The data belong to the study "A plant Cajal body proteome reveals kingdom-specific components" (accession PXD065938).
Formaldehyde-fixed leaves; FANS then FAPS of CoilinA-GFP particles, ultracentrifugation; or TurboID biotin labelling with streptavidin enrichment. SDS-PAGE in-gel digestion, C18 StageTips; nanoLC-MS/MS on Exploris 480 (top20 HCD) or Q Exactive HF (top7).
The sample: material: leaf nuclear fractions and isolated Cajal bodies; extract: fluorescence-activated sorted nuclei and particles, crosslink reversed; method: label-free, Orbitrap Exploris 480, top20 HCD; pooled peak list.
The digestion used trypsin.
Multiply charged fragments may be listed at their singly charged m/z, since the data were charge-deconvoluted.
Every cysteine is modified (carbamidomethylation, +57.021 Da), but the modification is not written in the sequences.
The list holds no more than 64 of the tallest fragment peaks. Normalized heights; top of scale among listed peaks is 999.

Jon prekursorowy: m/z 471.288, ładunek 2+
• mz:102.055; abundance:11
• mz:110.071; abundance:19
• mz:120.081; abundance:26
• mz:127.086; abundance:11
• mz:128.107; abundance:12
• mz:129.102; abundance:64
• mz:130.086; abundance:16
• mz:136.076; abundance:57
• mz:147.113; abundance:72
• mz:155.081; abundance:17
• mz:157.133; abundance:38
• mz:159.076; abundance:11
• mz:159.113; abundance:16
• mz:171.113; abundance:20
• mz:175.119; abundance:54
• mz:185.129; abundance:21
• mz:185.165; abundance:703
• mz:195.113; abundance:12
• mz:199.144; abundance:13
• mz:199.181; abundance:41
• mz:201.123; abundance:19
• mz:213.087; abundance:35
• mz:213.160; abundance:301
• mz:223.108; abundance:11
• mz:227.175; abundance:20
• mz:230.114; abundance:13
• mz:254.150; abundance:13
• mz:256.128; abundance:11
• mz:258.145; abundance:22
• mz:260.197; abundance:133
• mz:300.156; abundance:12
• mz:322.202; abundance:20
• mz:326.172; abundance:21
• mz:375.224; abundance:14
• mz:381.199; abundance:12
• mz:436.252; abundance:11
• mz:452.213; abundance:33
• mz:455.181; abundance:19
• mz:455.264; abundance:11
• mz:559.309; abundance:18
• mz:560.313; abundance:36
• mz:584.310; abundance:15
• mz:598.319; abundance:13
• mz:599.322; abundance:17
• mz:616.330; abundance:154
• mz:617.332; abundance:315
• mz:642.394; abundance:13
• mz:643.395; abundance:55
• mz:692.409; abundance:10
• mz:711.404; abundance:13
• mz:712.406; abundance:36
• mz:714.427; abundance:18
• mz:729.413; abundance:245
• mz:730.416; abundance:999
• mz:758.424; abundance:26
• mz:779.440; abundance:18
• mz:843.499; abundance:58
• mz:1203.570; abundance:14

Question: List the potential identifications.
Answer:
  VIIGSPDLK 99%

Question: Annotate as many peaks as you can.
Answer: 129.10 (y(1)-H2O+), 130.09 (y(1)-NH3+), 147.11 (y(1)+), 171.11 (int(IG)), 185.17 (a(2)+), 199.18 (int(II-CO)), 213.09 (int(PD)), 213.16 (b(2)+), 227.18 (int(II)), 258.15 (int(IGS)), 260.20 (y(2)+), 300.16 (y(6)-NH3++), 326.17 (int(PDL)), 375.22 (y(3)+), 559.31 (y(5)+), 598.32 (y(6)-H2O+), 616.33 (y(6)+), 711.40 (y(7)-H2O+), 729.41 (y(7)+)

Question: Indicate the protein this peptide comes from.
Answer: RNA helicase (LOC104220302, A0A1U7W487, Nicotiana sylvestris), residues 434 to 442; number of other genes with the same peptide: 2.

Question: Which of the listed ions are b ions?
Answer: b2.